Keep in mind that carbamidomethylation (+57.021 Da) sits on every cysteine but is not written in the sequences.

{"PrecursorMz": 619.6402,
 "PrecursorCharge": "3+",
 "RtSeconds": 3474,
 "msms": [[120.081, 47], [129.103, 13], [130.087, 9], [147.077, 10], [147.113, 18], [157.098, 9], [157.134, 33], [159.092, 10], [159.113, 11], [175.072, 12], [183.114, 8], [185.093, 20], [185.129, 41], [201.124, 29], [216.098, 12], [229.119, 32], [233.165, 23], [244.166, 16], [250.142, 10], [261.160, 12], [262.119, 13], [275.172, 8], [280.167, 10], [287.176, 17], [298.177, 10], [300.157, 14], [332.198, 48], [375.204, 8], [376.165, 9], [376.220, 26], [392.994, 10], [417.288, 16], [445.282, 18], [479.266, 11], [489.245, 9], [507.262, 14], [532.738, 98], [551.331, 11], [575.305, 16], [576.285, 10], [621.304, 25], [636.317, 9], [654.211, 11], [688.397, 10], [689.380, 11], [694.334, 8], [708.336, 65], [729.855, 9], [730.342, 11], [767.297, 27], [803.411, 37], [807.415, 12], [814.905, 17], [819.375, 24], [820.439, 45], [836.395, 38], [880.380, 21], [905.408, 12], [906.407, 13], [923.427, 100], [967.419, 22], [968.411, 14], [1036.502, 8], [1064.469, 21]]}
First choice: IAFIFNNLSQSNMTQK with an M+1 precursor (60%); alternatively IAFIFN(+0.98)NLSQSNMTQK (15%); alternatively IAFIFNN(+0.98)LSQSNMTQK (10%)
Observed mass: 1855.899 Da (M+1 peak)
Peak identities under the best match:
imm. F 120.081
y1-H2O 129.103
y1-NH3 130.087
y1 147.113
a2 157.134
internal-LS-H2O 183.114
b2 185.129
internal-LS 201.124
internal-SQ 216.098
internal-FI-CO 233.165
internal-FI 261.160
internal-FN 262.119
y2 275.172
b3 332.198
internal-IFN 375.204
internal-FNN 376.165
y3 376.220
a4 417.288
b4 445.282
internal-AFIF 479.266
internal-IFNN 489.245
y4 507.262
y5 621.304
y6 708.336
b7-NH3 803.411
y7-NH3 819.375
b7 820.439
y7 836.395
y8-NH3 906.407
y8 923.427

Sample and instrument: The material is from Homo sapiens. Protein cleavage by trypsin. Acquired with HCD fragmentation.